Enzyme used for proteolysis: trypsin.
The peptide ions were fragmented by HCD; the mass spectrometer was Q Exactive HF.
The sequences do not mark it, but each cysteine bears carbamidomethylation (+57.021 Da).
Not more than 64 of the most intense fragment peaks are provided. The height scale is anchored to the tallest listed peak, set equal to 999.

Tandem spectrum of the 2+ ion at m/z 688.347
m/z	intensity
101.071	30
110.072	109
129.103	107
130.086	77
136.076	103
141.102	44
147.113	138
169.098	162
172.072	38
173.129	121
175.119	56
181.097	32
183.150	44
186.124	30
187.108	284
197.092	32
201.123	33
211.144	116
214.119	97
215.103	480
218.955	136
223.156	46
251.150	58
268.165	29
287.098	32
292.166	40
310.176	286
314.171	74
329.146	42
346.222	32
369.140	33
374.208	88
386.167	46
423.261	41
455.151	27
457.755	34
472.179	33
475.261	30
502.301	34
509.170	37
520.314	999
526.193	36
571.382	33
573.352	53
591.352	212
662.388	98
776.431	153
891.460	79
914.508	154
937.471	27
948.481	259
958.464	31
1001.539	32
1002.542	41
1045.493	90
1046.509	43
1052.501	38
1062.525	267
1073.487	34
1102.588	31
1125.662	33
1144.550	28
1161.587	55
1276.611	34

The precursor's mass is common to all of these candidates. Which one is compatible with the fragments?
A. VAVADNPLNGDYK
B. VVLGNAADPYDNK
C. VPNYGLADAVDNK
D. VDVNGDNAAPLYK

D fits best. Matches (b and y ions) = 3 for A, 2 for B, 2 for C and 14 for D.

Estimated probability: 0.99
Explained peaks: 520.314 y4+; 215.103 b2+; 310.176 y2+; 187.108 a2+; 1062.525 y10+; 948.481 y9+; 591.352 y5+; 169.098 internal AP; 776.431 y7+; 147.113 y1+; 211.144 internal PL; 129.103 y1-H2O+; 136.076 imm Y; 662.388 y6+; 214.119 internal VN; 1045.493 y10-NH3+; 374.208 internal PLY; 891.460 y8+; 130.086 y1-NH3+; 314.171 b3+; 1161.587 y11+; 386.167 internal DVNG; 141.102 internal AP-CO; 183.150 internal PL-CO; 329.146 internal DVN; 423.261 y3+; 292.166 y2-H2O+; 172.072 internal NG; 502.301 y4-H2O+; 1276.611 y12+; 287.098 internal NGD; 197.092 b2-H2O+; 186.124 internal VN-CO